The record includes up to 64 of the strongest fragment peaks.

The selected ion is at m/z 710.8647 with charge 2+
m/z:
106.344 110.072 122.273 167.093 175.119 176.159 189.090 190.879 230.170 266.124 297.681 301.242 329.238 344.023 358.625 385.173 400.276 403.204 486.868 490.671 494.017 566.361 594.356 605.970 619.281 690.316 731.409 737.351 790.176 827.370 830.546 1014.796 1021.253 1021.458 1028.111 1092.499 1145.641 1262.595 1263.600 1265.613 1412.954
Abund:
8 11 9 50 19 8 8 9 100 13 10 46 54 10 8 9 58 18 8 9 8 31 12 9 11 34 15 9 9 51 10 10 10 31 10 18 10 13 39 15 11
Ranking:
#1 [TMT6plex]-VAH[Carbamidomethyl]HASENNR, 90%
Formula: C55[13C]4H94N21[15N]O19
Explained intensity: 63%
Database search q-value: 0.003
Protein match: Adenosine kinase (ADK, P55263)
Organism: Homo sapiens
Observed mass: 1419.715 Da
Peak identities:
| m/z | ion |
|---|---|
| 110.072 | immonium H |
| 175.119 | y1 |
| 230.170 | intact tag |
| 266.124 | int. AH[Carbamidomethyl] |
| 301.242 | a1 |
| 329.238 | b1 |
| 400.276 | b2 |
| 403.204 | y3 |
| 566.361 | a3 |
| 594.356 | b3 |
| 619.281 | y5 |
| 690.316 | y6 |
| 731.409 | b4 |
| 827.370 | y7 |
| 1021.458 | y8 |
| 1092.499 | y9 |

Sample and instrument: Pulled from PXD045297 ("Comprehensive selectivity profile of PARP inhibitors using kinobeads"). Source species: Homo sapiens. The sample: material: lysate mix of HEK293, K-562, HepG2 cells and placenta; method: kinobeads pull-down, TMT labelled. The proteins were cleaved with trypsin.